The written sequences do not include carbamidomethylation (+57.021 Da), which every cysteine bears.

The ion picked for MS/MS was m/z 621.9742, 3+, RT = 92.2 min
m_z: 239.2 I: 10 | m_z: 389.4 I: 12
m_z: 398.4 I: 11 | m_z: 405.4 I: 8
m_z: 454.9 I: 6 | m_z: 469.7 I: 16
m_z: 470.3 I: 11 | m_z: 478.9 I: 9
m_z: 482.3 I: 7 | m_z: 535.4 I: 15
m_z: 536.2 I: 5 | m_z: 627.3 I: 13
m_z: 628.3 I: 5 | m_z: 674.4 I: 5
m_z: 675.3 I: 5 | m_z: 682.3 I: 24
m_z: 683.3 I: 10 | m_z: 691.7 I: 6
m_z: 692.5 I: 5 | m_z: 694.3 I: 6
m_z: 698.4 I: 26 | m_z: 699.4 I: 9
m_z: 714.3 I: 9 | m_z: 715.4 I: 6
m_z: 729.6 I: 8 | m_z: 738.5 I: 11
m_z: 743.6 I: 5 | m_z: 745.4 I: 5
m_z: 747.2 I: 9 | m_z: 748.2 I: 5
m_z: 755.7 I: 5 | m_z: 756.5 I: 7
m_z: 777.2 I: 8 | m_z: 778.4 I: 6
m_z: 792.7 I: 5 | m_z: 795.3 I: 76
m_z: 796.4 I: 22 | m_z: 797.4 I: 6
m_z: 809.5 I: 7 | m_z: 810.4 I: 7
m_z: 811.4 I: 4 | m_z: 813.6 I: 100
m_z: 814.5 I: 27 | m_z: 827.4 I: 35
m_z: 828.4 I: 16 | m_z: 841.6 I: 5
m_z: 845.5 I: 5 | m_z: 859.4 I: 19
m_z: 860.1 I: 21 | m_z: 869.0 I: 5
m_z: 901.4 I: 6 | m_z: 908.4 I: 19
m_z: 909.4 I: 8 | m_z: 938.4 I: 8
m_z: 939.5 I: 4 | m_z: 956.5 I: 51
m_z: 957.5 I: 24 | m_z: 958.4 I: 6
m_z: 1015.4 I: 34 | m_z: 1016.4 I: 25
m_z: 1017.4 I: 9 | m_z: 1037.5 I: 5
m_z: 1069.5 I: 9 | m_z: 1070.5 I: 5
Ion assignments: 627.3: y5; 698.4: y6 +A; 827.4: y7 +E; 956.5: y8 +E; 478.9: y8(2+); 1069.5: y9 +I; 535.4: y9(2+); 813.6: y14(2+); 239.2: b2 +TH; 682.3: b6; 795.3: b7 +L; 398.4: b7(2+); 908.4: b8 +I; 454.9: b8(2+); 1037.5: b9 +E; 738.5: b13(2+); 859.4: b15(2+) +LE; 809.5: y7-H2O; 810.4: y7-NH3; 938.4: y8-H2O; 469.7: y8-H2O(2+); 777.2: b7-H2O; 628.3: y5 13C; 683.3: b6 13C; 699.4: y6 13C; 796.4: b7 13C; 811.4: y7-NH3 13C; 828.4: y7 13C; 909.4: b8 13C; 957.5: y8 13C; 1070.5: y9 13C
Peptide candidates:
1) THDQAELIEEATHLEK (confidence 0.99)
Modified residues: none | Chemical formula: C79H126N22O30 | Calculated mass: 1862.9010 Da | Precursor mass error: -0.1 ppm | Intensity explained: 67% | Backbone bonds with an ion: 9 of 15 | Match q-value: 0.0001 | Source protein: Magnesium transporter MgtE (B9G79_06530, A0A1Z3N725) | Position in protein: 54-69 | Protein's organism: Bdellovibrio bacteriovorus | Neutral mass: 1862.901 Da | Order not fixed by the main ion series: T1-H2, D3-E6, T12-H13, L14-E15

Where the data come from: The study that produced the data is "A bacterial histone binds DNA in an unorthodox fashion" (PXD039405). The sample: organism: Bdellovibrio bacteriovorus; material: cells; extract: sucrose gradient top fraction (soluble cytosolic proteins); method: LTQ Orbitrap Velos, CID, 120 min stepped gradient. Proteins were digested with trypsin. Peptides were fragmented with CID. MS2 resolution: low (0.5 m/z tolerance).